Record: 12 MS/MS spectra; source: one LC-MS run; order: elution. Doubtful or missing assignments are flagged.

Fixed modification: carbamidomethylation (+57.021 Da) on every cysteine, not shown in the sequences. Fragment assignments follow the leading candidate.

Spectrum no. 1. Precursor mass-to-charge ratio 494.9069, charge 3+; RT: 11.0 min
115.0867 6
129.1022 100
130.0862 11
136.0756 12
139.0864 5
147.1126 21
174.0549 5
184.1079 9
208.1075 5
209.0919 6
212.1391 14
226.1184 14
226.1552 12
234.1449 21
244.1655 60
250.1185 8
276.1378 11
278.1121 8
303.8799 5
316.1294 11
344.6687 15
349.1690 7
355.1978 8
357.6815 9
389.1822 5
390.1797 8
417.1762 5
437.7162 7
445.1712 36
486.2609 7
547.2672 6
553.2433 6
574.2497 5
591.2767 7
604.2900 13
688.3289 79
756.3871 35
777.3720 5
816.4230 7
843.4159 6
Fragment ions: {"129.1022": "y1-H2O", "688.3289": "y5", "244.1655": "y2", "445.1712": "int(PW(+31.99)E)", "147.1126": "y1", "344.6687": "y5 2+", "212.1391": "b2-CH4SO", "604.2900": "y9 2+", "226.1552": "y2-H2O", "136.0756": "imm(Y)", "316.1294": "int(PW(+31.99))", "130.0862": "y1-NH3", "276.1378": "b2", "390.1797": "b3", "355.1978": "y3-H2O", "278.1121": "int(NY)", "250.1185": "int(NY-CO)", "591.2767": "y4", "816.4230": "y6", "437.7162": "b7-H2O 2+", "553.2433": "b4", "547.2672": "y8 2+", "777.3720": "b6-H2O", "574.2497": "y4-NH3"}
What it could be: {"M(+15.99)KNYNKPW(+31.99)EPK": 0.90}

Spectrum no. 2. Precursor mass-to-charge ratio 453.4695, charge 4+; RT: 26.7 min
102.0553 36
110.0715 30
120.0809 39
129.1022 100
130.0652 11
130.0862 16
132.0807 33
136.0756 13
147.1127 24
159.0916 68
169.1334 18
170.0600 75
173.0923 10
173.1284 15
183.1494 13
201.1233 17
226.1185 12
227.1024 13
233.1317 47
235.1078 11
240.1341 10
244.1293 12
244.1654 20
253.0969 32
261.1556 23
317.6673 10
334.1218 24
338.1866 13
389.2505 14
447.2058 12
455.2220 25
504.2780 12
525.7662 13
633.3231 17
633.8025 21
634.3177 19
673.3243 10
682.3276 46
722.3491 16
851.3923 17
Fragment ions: {"129.1022": "y1-H2O", "159.0916": "imm(W)", "682.3276": "y12 2+", "102.0553": "imm(E)", "455.2220": "y12 3+", "147.1127": "y1", "334.1218": "b2", "261.1556": "y2", "633.8025": "y11 2+", "851.3923": "y7", "722.3491": "y6", "130.0862": "y1-NH3", "389.2505": "y3", "525.7662": "y9 2+", "504.2780": "y4", "244.1293": "y2-NH3", "447.2058": "b3", "673.3243": "y12-H2O 2+"}
What it could be: {"WM(+15.99)IPSEAKESMDKNK at M+1": 0.95}

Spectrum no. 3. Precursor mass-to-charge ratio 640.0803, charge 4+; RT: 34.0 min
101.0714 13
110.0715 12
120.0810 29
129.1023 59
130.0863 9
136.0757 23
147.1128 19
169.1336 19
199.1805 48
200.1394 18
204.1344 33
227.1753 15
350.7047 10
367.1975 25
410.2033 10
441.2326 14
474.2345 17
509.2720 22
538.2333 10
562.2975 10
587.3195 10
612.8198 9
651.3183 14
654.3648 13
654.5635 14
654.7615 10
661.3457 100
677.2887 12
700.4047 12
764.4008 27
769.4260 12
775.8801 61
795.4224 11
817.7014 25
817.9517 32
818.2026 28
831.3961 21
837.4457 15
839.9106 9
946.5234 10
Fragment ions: {"661.3457": "y14 2+", "775.8801": "y17 2+", "129.1023": "y1-H2O", "199.1805": "a2", "204.1344": "y2", "120.0810": "imm(F)", "764.4008": "b6", "367.1975": "y3", "136.0757": "imm(Y)", "831.3961": "y18-NH3 2+", "169.1336": "b3-H2O 2+", "147.1128": "y1", "227.1753": "b2", "441.2326": "y14 3+", "101.0714": "imm(Q)", "700.4047": "b6-CH4SO", "562.2975": "y12 2+", "538.2333": "int(KDFM(+15.99))", "839.9106": "y18 2+", "612.8198": "y13 2+", "130.0863": "y1-NH3"}
What it could be: {"IIKDFM(+15.99)IQGGDPTGTGRGGASIYGK at M+2": 0.90}

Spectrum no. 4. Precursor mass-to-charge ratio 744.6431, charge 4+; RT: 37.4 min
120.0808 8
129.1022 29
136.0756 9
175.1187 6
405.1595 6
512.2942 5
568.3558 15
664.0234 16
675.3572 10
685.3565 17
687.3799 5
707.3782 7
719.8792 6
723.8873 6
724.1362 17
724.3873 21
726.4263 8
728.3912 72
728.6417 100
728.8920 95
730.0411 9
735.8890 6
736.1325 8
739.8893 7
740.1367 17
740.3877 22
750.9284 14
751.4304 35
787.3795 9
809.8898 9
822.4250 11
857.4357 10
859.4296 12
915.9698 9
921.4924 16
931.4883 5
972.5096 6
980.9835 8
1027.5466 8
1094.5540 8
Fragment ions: {"728.6417": "precursor-CH4SO 4+ iso1", "728.8920": "precursor-CH4SO 4+ iso2", "728.3912": "precursor-CH4SO 4+", "740.3877": "precursor-NH3 4+ iso1", "740.1367": "precursor-NH3 4+", "685.3565": "b18 3+", "921.4924": "y7", "822.4250": "y6", "675.3572": "y5", "136.0756": "imm(Y)", "980.9835": "y17 2+", "120.0808": "imm(F)", "739.8893": "precursor-H2O 4+", "175.1187": "y1", "512.2942": "y4"}
What it could be: {"QM(+15.99)SLLLRRPPGREAYPGDVFYLHSR at M+1": 0.80, "anything else": 0.20}

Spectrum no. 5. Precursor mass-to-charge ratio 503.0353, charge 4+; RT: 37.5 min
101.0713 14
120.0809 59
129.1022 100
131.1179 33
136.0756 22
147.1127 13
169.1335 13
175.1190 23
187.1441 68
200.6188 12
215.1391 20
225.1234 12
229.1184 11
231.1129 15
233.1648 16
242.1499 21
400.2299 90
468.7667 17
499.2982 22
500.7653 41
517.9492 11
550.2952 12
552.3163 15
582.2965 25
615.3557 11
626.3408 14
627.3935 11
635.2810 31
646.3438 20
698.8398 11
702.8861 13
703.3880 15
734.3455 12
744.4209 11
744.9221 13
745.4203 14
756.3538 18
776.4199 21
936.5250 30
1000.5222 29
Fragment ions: {"400.2299": "y4", "187.1441": "int(TI-CO)", "120.0809": "imm(F)", "500.7653": "y9 2+", "936.5250": "y9-CH4SO", "1000.5222": "y9", "582.2965": "y10 2+", "175.1190": "y1", "499.2982": "y5", "136.0756": "imm(Y)", "242.1499": "b2", "776.4199": "y13 2+", "215.1391": "int(TI)", "646.3438": "y11 2+", "468.7667": "y9-CH4SO 2+", "552.3163": "int(FLKY)", "703.3880": "y12 2+ iso1", "745.4203": "y13-CH4SO 2+ iso2", "101.0713": "imm(Q)", "626.3408": "b10 2+", "702.8861": "y12 2+", "744.9221": "y13-CH4SO 2+ iso1", "550.2952": "y10-CH4SO 2+", "200.6188": "y4 2+", "225.1234": "b2-NH3", "744.4209": "y13-CH4SO 2+", "517.9492": "y13 3+", "627.3935": "y6"}
What it could be: {"LQTIFLKYPM(+15.99)EKVPGAR at M+2": 0.95}

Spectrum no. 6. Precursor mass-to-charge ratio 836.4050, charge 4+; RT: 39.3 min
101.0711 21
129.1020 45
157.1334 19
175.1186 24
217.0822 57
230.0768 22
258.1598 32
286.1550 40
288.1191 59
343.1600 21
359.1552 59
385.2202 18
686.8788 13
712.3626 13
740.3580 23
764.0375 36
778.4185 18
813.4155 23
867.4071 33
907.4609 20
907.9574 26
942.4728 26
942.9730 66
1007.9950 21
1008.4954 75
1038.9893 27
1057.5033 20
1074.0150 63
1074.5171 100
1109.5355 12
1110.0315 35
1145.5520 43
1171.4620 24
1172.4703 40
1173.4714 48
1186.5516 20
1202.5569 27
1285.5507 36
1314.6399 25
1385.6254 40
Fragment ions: {"129.1020": "y1-H2O", "867.4071": "y14 2+", "1202.5569": "y20 2+", "230.0768": "b2", "343.1600": "b3", "101.0711": "imm(Q)", "712.3626": "b6"}
What it could be: {"NDLQLQVQAEQDNLNDAEERCDQLIKN(+0.98)K": 0.25, "NDLQLQVQAEQDNLN(+0.98)DAEERCDQLIKNK": 0.15, "NDLQLQVQAEQDNLNDAEERCDQ(+0.98)LIKNK": 0.15, "anything else": 0.45}
Positional isomers that this scan does not fully resolve.

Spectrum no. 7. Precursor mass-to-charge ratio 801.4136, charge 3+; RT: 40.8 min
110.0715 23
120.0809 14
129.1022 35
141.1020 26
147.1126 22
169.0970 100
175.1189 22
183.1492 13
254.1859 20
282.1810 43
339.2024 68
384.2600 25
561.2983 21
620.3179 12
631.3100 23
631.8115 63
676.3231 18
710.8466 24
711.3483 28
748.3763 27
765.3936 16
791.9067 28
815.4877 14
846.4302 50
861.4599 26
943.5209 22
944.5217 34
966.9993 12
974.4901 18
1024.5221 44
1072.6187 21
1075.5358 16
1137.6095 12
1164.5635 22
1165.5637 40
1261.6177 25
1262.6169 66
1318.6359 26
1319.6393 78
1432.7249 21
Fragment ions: {"1024.5221": "y8", "748.3763": "y6", "861.4599": "y7", "1164.5635": "b10", "175.1189": "y1", "120.0809": "imm(F)", "1137.6095": "y9", "620.3179": "y5"}
What it could be: {"FTISRDNSKN(+0.98)TLYLQMNSLR": 0.45, "FTISRDNSKNTLYLQMNSLR at M+1": 0.25, "FTISRDN(+0.98)SKNTLYLQMNSLR": 0.20}
The 1 Da shift has two readings: isotope or deamidation.

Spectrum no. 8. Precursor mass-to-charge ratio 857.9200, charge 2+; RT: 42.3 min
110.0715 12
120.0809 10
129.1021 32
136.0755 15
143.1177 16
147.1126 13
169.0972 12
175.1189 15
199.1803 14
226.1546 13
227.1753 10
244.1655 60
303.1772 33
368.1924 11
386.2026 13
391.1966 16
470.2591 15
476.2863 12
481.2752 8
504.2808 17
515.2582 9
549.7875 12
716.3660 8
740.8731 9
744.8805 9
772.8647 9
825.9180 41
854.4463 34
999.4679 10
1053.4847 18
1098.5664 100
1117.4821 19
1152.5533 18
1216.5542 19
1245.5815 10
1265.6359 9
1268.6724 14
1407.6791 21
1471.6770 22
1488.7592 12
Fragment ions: {"244.1655": "y2", "825.9180": "precursor-CH4SO 2+", "129.1021": "y1-H2O", "1471.6770": "b13", "1407.6791": "b13-CH4SO", "1117.4821": "y9", "1216.5542": "y10", "1053.4847": "y9-CH4SO", "1152.5533": "y10-CH4SO", "143.1177": "a2", "470.2591": "y4", "136.0755": "imm(Y)", "386.2026": "b4", "147.1126": "y1", "226.1546": "y2-H2O", "368.1924": "b4-H2O", "999.4679": "b9", "1245.5815": "b11", "772.8647": "y13 2+", "1265.6359": "y11-CH4SO", "481.2752": "b5-H2O", "716.3660": "y6"}
What it could be: {"GINTLVTYDM(+15.99)VPEPK plus a sodium ion in place of a proton (+21.982 Da), site not determined": 0.90}

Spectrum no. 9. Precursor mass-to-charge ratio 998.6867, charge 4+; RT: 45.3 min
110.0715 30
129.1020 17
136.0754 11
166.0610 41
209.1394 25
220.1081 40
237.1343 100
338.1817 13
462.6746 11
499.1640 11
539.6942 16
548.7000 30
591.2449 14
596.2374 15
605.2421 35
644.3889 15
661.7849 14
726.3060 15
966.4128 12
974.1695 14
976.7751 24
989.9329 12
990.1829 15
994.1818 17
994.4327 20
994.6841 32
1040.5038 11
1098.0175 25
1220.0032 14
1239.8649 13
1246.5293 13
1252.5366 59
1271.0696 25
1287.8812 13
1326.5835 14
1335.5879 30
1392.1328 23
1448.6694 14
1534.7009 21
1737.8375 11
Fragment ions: -
What it could be: no confident match

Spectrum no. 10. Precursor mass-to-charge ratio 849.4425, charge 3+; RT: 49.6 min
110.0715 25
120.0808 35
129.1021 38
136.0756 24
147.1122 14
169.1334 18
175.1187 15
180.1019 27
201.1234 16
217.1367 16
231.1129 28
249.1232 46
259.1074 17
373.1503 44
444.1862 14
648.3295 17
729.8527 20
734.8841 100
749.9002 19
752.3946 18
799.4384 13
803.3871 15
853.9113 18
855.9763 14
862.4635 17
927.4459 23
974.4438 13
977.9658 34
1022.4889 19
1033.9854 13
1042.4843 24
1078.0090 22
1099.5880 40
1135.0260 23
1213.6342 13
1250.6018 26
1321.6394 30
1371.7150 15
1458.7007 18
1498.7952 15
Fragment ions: {"1099.5880": "y10", "129.1021": "y1-H2O", "110.0715": "imm(H)", "136.0756": "imm(Y)", "749.9002": "y14 2+", "752.3946": "y7", "201.1234": "y2-NH3", "217.1367": "a2", "1498.7952": "y14", "855.9763": "y16 2+", "147.1122": "y1", "799.4384": "y15 2+", "1213.6342": "y11"}
What it could be: {"LMNESLM(+15.99)LVTALNPHIGYDKAAK at M+1": 0.45, "LM(+15.99)NESLMLVTALNPHIGYDKAAK at M+1": 0.40, "anything else": 0.15}
Positional isomers that this scan does not fully resolve.

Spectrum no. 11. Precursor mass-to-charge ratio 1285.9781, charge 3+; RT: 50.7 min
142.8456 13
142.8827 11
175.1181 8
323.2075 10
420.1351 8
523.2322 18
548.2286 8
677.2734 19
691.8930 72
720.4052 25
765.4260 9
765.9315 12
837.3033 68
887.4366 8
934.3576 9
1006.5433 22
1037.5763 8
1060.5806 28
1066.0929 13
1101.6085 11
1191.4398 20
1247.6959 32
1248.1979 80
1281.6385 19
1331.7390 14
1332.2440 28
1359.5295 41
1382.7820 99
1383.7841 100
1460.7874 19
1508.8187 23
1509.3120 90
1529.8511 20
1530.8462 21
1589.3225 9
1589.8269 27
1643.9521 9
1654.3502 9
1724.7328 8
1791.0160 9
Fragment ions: {"1383.7841": "y12 iso1", "1382.7820": "y12", "1509.3120": "y28 2+ iso1", "1248.1979": "y23 2+ iso1", "691.8930": "y12 2+", "837.3033": "b6", "1359.5295": "b11", "1247.6959": "y23 2+", "1332.2440": "y25 2+ iso1", "1060.5806": "y9", "720.4052": "y6", "1508.8187": "y28 2+", "1530.8462": "y13 iso1", "1529.8511": "y13", "1191.4398": "b9", "677.2734": "b5", "523.2322": "int(PPCPA)", "1331.7390": "y25 2+", "765.9315": "y13 2+ iso1", "323.2075": "int(PPK)", "934.3576": "b7", "765.4260": "y13 2+", "175.1181": "y1", "548.2286": "b4", "420.1351": "int(CCV)"}
What it could be: {"KCCVECPPCPAPPVAGPSVFLFPPKPKDTLMISR at M+3": 0.90}

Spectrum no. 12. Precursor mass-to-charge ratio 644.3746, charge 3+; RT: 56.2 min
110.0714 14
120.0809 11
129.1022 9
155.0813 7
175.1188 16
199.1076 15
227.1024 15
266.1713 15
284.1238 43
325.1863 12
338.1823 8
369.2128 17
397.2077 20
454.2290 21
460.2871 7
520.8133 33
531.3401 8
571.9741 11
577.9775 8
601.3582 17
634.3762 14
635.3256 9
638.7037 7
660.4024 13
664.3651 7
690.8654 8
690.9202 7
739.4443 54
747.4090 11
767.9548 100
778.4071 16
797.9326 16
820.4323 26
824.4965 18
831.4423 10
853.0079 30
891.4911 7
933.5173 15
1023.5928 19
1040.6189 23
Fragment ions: {"1023.5928": "y8", "778.4071": "b7", "110.0714": "imm(H)", "325.1863": "b6 2+", "129.1022": "y1-H2O"}
What it could be: {"VVHALEEKLQQLHKEK at M+2": 0.55, "anything else": 0.45}

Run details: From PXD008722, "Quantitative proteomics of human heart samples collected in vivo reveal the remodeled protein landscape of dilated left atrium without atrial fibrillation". Species: Homo sapiens. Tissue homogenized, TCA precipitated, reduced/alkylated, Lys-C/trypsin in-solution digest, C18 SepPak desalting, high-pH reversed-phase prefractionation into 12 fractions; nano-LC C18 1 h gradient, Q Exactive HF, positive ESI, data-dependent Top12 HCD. Sample conditions: material: right atrium biopsy; clinical group: mitral valve regurgitation; fraction: 6. The digestion used trypsin. Tandem mass spectra were obtained by HCD.